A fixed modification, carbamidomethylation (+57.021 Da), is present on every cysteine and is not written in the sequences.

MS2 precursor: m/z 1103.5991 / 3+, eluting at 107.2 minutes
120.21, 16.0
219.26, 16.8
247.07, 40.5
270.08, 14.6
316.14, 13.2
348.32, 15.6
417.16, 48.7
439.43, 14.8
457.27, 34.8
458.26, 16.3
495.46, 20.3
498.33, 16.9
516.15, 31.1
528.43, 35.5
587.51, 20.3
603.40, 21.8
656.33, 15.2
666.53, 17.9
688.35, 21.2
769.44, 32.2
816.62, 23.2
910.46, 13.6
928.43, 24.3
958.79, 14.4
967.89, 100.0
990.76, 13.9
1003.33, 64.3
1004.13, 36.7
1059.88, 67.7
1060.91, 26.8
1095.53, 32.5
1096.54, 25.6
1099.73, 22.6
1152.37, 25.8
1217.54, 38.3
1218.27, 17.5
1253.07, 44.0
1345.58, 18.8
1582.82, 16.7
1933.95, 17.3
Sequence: FVTSVSALAMLALAPAALSSGAYANDKLVELSK [90%]
Calculated mass: 3307.7738 Da; Precursor mass error: +0.5 ppm; Precursor neutral mass: 3307.775 Da; Order not fixed by the main ion series: F1-V2, S4-L8, M10-L11, P15-D26, L28-K33
Fragment assignments: 120.21 (Imm-F) | 219.26 (a2) | 247.07 (b2) | 348.32 (b3) | 417.16 (b4-H2O) | 516.15 (b5-H2O) | 603.40 (b6-H2O) | 688.35 (y6) | 816.62 (y7) | 910.46 (y18-NH3++ or y18-H2O++) | 967.89 (y19++) | 1003.33 (y20++) | 1059.88 (y21++) | 1095.53 (y22++) | 1217.54 (y24++) | 1253.07 (y25++) | 1933.95 (y19)

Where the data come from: The sample is from Methylorubrum extorquens PA1. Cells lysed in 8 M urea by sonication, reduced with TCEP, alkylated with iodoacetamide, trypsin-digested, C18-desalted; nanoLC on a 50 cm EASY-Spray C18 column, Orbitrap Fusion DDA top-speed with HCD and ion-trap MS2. Conditions of this sample: strain: PA1; material: bacterial cells. Digestion: trypsin. Mass spectrometer: Orbitrap Fusion. Fragmentation method: HCD. Fragments were measured at unit resolution, so match them within 0.5 m/z.